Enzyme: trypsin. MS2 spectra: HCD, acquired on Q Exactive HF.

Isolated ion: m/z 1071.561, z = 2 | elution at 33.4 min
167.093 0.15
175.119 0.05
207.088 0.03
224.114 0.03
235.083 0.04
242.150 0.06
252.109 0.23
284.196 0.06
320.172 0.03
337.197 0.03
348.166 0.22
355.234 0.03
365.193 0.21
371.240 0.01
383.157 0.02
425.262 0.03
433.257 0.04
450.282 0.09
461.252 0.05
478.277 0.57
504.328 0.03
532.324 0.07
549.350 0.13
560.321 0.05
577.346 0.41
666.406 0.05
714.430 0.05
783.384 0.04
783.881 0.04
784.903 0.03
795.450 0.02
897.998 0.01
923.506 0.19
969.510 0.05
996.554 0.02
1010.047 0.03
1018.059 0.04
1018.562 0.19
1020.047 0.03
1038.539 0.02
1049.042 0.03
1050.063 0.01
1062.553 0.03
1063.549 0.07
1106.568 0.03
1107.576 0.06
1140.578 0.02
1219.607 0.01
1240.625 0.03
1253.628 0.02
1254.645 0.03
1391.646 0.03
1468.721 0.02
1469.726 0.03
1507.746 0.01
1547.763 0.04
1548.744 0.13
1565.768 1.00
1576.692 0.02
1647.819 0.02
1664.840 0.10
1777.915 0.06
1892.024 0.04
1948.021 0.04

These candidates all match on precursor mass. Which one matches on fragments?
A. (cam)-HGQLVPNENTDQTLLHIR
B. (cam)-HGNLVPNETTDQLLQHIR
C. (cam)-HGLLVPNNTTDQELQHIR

Candidate C, (cam)-HGLLVPNNTTDQELQHIR. Match counts for b and y ions: 4 for A, 5 for B and 18 for C.

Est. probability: 85%
Close rivals: H(cam)GLLVPNNTTDQELQHIR (5%)
Assigned peaks, assuming the first: [(1565.768, "y13"), (478.277, "b4"), (577.346, "b5"), (252.109, "b2"), (365.193, "b3"), (923.506, "y7"), (167.093, "a1"), (1548.744, "y13-NH3"), (549.350, "a5"), (1664.840, "y14"), (450.282, "a4"), (1777.915, "y15"), (284.196, "internal GLL"), (242.150, "internal LQ"), (175.119, "y1"), (666.406, "y5"), (783.881, "y13^2+ isotope"), (783.384, "y13^2+"), (1547.763, "y13-H2O"), (1948.021, "y17"), (425.262, "y3"), (224.114, "a2"), (337.197, "a3"), (1240.625, "y10"), (1062.553, "prec-H2O^2+"), (1469.726, "y12 isotope"), (1647.819, "y14-NH3"), (1468.721, "y12"), (1038.539, "y8"), (795.450, "y6"), (1219.607, "b11")]